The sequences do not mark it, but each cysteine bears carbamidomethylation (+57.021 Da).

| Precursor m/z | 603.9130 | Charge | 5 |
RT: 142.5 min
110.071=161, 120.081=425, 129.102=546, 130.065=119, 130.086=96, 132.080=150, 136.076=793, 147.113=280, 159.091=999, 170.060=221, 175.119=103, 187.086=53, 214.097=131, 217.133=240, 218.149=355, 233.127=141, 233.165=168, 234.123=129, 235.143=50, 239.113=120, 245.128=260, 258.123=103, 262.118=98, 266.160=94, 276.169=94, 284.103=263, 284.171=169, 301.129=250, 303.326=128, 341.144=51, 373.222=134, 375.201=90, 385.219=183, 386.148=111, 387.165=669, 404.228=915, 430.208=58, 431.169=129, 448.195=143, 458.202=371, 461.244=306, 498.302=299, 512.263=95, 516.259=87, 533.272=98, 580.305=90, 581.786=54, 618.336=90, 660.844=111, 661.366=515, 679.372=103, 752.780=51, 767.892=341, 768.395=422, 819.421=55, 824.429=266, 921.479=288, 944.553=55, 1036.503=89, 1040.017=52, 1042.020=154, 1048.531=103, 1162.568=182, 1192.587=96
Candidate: WNFLPFKPGLVGGHCIGVDPYYLTHK 0.90
Mods: only the fixed ones | Elemental formula: C145H207N35O34S | Theoretical neutral mass: 3014.5265 Da | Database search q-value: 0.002 | Residues whose order the peaks leave open: W1-N2, L4-K7, P8-I16, G17-V18
Peaks accounted for: 110.071 = immonium H | 120.081 = immonium F | 129.102 = y1-H2O | 130.086 = y1-NH3 | 136.076 = immonium Y | 147.113 = y1 | 159.091 = immonium W | 217.133 = int PF-CO | 234.123 = int NF-CO | 239.113 = int TH | 245.128 = int PF | 262.118 = int NF | 266.160 = y2-H2O | 276.169 = int FK | 284.103 = b2-NH3 | 284.171 = y2 | 301.129 = b2 | 373.222 = int PFK | 375.201 = int NFL | 385.219 = y3 | 430.208 = int CIGV | 431.169 = b3-NH3 | 448.195 = b3 | 461.244 = y7^2+ | 498.302 = y4 | 661.366 = y5 | 824.429 = y6 | 921.479 = y7 | 1036.503 = y8 | 1042.020 = y19^2+ | 1192.587 = y10

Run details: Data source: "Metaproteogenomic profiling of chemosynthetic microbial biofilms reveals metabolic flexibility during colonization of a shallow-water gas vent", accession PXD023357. Proteins extracted in Laemmli buffer with DTT, sonication, 95 °C, then urea; SDS-PAGE in-gel tryptic digest; label-free nanoLC-MS/MS on C18 with Q Exactive HF, data-dependent top-20 HCD; X!Tandem search against metagenomes. The peptides come from proteins digested with trypsin.